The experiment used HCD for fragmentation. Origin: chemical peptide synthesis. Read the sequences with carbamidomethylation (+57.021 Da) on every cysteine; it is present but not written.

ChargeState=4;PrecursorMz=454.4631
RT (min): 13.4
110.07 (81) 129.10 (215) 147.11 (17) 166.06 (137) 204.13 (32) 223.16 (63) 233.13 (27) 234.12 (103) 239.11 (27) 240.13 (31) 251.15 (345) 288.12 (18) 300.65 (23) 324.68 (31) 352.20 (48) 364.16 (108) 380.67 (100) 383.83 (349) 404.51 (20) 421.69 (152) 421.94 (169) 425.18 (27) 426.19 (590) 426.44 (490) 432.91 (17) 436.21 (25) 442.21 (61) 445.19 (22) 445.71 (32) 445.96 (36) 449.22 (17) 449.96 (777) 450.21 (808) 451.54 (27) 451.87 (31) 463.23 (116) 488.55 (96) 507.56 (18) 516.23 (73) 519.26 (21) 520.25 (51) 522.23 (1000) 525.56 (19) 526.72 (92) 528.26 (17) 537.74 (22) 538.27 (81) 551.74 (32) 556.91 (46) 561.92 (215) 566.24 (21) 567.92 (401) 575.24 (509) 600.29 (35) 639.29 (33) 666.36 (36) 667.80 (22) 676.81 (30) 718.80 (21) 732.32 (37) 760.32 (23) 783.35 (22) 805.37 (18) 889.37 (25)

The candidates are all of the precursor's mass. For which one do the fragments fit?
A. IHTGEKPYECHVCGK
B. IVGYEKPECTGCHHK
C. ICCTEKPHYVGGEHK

Choice A, IHTGEKPYECHVCGK.

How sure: 0.99
Peak annotations: 522.23 -> y(13)+++ | 450.21 -> p-NH3++++ | 449.96 -> p-H2O++++ | 426.19 -> y(14)++++ | 575.24 -> y(9)++ | 426.44 -> y(14)++++ 13C | 567.92 -> y(14)+++ | 383.83 -> y(9)+++ | 251.15 -> b(2)+ | 129.10 -> y(1)-H2O+ | 463.23 -> y(4)+ | 364.16 -> y(3)+ | 380.67 -> y(6)++ | 488.55 -> y(12)+++ | 526.72 -> y(8)++ | 538.27 -> b(5)+ | 110.07 -> imm(H) | 223.16 -> a(2)+ | 520.25 -> b(5)-H2O+ | 352.20 -> b(3)+ | 556.91 -> b(14)+++ | 732.32 -> y(12)++ | 666.36 -> b(6)+ | 600.29 -> y(5)+ | 639.29 -> y(10)++ | 204.13 -> y(2)+ | 324.68 -> b(6)-H2O++ | 451.87 -> b(11)+++ 13C | 676.81 -> b(11)++ | 425.18 -> HTGE internal | 451.54 -> b(11)+++ | 239.11 -> HT internal | 889.37 -> y(7)+ | 300.65 -> y(5)++ | 760.32 -> y(6)+ | 667.80 -> b(11)-H2O++ | 445.19 -> y(7)++ | 519.26 -> b(9)-H2O++ | 566.24 -> y(9)-H2O++ | 288.12 -> TGE internal | 528.26 -> b(9)++ | 147.11 -> y(1)+